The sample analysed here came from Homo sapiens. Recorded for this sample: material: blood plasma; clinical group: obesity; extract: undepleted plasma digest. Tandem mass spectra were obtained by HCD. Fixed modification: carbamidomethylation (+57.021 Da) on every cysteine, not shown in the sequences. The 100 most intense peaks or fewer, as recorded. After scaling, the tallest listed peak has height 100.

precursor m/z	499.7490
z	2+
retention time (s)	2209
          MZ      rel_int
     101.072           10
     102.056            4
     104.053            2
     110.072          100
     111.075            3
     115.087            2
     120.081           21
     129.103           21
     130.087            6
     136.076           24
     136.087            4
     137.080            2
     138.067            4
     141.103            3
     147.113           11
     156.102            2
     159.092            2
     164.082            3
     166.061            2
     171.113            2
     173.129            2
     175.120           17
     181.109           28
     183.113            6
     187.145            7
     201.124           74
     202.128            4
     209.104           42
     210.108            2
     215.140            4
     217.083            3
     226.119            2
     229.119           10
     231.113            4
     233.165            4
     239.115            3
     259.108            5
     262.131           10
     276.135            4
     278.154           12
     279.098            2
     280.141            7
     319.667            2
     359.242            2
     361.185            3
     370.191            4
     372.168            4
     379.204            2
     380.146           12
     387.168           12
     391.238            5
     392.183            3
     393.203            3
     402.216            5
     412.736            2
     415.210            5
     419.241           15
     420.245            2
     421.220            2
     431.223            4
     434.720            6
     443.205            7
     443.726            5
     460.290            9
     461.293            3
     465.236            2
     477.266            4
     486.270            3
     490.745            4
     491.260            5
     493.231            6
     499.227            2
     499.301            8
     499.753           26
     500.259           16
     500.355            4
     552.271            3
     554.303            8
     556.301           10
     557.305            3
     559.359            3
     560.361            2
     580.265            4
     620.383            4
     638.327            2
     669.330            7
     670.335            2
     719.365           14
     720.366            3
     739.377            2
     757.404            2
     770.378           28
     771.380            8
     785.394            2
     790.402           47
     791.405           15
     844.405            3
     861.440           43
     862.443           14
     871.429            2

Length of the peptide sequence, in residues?
It has 8 residues.

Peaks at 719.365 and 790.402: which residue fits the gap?
That is a gap of 71.037, so it matches alanine (A) (residue mass 71.037).

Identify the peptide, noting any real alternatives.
{"HAAYHPFR": "90%"}

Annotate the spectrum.
175.120 y1+ +R; 419.241 y3+ +PF; 556.301 y4+ +H; 719.365 y5+ +Y; 790.402 y6+ +A; 861.440 y7+ +A; 431.223 y7++; 209.104 b2+ +HA; 280.141 b3+ +A; 443.205 b4+ +Y; 580.265 b5+ +H; 402.216 y3-NH3+; 844.405 y7-NH3+; 262.131 b3-H2O+; 181.109 a2+; 415.210 a4+; 552.271 a5+; 490.745 parent-H2O++; 499.753 parent++; 372.168 int(AYH); 110.072 imm(H); 120.081 imm(F); 136.076 imm(Y); 111.075 imm(H) M+1; 137.080 imm(Y) M+1; 210.108 b2+ M+1; 420.245 y3+ M+1; 500.259 parent++ M+1; 557.305 y4+ M+1; 720.366 y5+ M+1; 791.405 y6+ M+1; 862.443 y7+ M+1

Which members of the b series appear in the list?
b2, b3, b4 and b5.

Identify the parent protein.
Inter-alpha-trypsin inhibitor heavy chain H4 (ITIH4, Q14624), residues 681 to 688.

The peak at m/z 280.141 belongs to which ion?
The peak at m/z 280.141 is b3+: the first 3 residues (HAA), charge 1+.

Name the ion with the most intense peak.
For m/z 110.072, the assignment is imm(H): the immonium ion of histidine.